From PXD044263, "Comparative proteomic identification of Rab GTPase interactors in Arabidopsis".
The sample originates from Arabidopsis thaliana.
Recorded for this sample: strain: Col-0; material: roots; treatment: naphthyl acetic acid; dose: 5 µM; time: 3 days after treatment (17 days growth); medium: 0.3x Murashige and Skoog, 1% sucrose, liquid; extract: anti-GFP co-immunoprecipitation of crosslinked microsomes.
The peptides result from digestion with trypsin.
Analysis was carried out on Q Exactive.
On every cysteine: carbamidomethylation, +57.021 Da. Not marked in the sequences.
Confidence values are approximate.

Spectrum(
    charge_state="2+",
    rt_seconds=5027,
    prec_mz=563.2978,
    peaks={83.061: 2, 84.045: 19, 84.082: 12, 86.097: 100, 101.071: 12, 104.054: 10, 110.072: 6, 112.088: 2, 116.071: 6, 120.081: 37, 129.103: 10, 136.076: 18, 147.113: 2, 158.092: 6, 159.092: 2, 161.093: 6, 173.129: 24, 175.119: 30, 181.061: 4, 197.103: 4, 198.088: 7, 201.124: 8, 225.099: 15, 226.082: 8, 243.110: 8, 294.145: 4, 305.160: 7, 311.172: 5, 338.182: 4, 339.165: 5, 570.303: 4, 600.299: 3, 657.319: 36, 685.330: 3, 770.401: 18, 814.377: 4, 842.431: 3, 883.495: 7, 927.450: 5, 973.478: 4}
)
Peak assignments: 175.119: y1 +R, 600.299: y4 +FMF, 657.319: y5 +G, 770.401: y6 +L, 883.495: y7 +L, 243.110: b2 +QN, 158.092: y1-NH3, 305.160: y2-NH3, 225.099: b2-H2O, 226.082: b2-NH3, 338.182: b3-H2O, 339.165: b3-NH3, 101.071: a1, 84.045: immonium Q-NH3, 86.097: immonium L/I, 104.054: immonium M, 112.088: immonium R-NH3, 120.081: immonium F
What it could be:
1. QNLLGFMFR 0.99
Monoisotopic mass: 1124.5801 Da; Error: +0.9 ppm; Matched intensity: 70%; Bonds covered: 5 of 8; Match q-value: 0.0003